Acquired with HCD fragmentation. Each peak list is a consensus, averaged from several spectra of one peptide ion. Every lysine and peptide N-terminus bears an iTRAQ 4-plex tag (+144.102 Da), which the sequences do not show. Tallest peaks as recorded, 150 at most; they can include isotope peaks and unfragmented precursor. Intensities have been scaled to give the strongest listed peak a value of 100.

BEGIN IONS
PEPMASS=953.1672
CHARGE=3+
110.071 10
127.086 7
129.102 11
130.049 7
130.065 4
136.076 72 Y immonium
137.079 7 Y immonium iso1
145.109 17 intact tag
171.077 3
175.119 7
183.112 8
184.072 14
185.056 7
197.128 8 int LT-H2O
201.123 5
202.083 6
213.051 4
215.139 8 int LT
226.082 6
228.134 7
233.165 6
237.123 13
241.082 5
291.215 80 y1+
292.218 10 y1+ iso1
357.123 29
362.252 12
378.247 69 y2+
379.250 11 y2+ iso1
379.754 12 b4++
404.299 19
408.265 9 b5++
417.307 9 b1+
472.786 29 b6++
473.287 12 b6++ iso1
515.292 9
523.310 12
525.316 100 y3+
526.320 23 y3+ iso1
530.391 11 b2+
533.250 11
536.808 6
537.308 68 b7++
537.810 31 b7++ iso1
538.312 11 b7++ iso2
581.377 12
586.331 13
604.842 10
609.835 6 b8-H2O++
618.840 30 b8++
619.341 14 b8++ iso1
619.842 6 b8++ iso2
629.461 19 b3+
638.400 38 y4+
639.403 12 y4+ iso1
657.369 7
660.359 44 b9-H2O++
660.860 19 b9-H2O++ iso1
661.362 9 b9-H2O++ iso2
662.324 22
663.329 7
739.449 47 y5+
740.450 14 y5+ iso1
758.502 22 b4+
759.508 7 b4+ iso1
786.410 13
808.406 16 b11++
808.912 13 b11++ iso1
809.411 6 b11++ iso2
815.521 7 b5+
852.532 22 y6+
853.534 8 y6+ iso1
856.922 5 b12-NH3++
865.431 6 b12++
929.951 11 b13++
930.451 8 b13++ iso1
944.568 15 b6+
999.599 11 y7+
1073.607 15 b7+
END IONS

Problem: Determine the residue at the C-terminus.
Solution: K, lysine.

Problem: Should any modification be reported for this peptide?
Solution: No, nothing to report.

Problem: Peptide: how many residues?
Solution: It contains 20 residues.

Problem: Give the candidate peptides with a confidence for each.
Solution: {"KLVEGEEYTYDNEFLTIFSK": "99%"}

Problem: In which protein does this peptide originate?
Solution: Aminopeptidase N (M1AAP, O96935), residues 262 to 281.

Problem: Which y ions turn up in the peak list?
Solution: y1, y2, y3, y4, y5, y6 and y7.